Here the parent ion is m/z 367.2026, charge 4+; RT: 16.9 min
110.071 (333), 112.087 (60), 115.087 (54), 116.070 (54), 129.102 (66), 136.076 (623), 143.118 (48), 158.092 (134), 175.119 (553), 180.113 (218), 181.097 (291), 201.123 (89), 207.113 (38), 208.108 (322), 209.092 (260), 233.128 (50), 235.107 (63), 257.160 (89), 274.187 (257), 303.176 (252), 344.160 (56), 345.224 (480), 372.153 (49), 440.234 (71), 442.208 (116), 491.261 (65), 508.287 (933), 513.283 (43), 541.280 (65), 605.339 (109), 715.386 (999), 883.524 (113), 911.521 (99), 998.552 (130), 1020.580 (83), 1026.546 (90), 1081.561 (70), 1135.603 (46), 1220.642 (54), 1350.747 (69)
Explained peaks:
imm. H	110.071
imm. R-NH3	112.087
imm. Y	136.076
y1-NH3	158.092
y1	175.119
a2	201.123
b4-NH3++	233.128
y3	303.176
y4	440.234
y10++	541.280
a9	998.552
b9	1026.546
y10	1081.561
y12	1350.747
Sequence: DLRPARPYGHGAR (prob. 0.90)
Modified residues: none; Elemental formula: C63H100N24O17; Monoisotopic mass: 1464.7698 Da; Precursor error: +7.8 ppm; Intensity explained: 34%; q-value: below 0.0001; Protein match: F-ATPase gamma subunit (G4LVB6); Location: 55-67; Taxon: Schistosoma mansoni

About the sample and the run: This one is from Schistosoma mansoni. Sample conditions: material: male head; time: adult, 45 days after mouse infection; sex: male. Digestion enzyme: trypsin.